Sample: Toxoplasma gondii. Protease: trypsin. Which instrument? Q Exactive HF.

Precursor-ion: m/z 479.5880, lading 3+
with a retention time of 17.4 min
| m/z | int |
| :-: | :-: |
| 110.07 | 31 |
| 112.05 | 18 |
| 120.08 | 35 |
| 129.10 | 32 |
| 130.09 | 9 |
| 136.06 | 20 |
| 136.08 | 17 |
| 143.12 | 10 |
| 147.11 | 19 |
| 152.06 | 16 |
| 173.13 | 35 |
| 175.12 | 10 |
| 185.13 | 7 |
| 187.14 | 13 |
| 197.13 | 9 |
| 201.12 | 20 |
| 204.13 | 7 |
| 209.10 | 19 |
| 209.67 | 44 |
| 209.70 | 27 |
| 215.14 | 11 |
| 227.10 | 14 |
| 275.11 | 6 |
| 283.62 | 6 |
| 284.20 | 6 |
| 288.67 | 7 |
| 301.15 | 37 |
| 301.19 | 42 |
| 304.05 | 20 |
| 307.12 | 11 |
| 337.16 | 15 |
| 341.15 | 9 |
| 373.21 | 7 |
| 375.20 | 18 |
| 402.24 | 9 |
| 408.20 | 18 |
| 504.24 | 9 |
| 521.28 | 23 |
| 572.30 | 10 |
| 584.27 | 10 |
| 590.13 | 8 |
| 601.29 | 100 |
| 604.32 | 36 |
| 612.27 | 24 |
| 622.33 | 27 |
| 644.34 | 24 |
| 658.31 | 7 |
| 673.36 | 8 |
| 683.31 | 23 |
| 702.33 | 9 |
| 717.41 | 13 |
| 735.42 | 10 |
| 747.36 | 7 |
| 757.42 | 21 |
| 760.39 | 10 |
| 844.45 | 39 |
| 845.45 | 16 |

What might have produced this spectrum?
- AHQAITLTPENNK, 99%

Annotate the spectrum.
| m/z | ion |
|---|---|
| 147.11 | y1 |
| 375.20 | y3 |
| 504.24 | y4 |
| 601.29 | y5 |
| 301.15 | y5^2 |
| 702.33 | y6 |
| 209.10 | b2 |
| 337.16 | b3 |
| 408.20 | b4 |
| 521.28 | b5 |
| 622.33 | b6 |
| 735.42 | b7 |
| 129.10 | y1-H2O |
| 130.09 | y1-NH3 |
| 604.32 | b6-H2O |
| 717.41 | b7-H2O |
| 341.15 | internal-PEN |
| 110.07 | immonium H |

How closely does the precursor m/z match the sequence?
By calculation the m/z is 479.5879, which means an error of +0.2 ppm.

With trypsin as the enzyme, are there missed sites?
There are none.